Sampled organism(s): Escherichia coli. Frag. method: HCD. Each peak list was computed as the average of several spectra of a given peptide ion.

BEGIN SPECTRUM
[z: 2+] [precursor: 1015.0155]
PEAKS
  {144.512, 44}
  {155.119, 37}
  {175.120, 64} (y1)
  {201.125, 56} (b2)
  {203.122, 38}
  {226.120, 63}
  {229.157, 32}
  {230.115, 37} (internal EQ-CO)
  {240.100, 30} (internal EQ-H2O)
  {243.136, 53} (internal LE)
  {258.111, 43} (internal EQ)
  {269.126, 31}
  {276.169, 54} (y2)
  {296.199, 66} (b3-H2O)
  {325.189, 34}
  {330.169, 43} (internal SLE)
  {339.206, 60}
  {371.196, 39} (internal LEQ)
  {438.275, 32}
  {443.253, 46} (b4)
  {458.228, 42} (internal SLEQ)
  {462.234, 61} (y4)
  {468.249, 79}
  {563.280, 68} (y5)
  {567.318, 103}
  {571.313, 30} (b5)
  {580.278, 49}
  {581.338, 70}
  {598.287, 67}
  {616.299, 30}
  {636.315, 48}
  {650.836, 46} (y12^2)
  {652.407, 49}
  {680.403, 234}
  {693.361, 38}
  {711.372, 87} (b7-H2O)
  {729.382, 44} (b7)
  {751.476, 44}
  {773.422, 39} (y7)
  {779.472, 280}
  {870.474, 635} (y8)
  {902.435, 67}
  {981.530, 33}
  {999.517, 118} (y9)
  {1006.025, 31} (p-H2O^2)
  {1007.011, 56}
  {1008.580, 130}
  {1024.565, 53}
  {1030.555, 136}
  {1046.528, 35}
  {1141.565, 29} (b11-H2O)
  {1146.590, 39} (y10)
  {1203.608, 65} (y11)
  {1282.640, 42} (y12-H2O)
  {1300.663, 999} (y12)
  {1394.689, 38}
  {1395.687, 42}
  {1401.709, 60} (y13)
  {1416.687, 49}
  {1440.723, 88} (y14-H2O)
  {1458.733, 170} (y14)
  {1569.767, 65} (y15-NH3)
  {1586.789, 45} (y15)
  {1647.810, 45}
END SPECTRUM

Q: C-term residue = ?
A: R = arginine.

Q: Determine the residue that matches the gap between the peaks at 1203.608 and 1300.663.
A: Observed 97.055, residue mass 97.053, matched to proline (P).

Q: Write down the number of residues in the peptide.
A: The peptide is 19 residues long.

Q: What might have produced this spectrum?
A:
- ISLEQGTPGFEPPLTGETR	0.99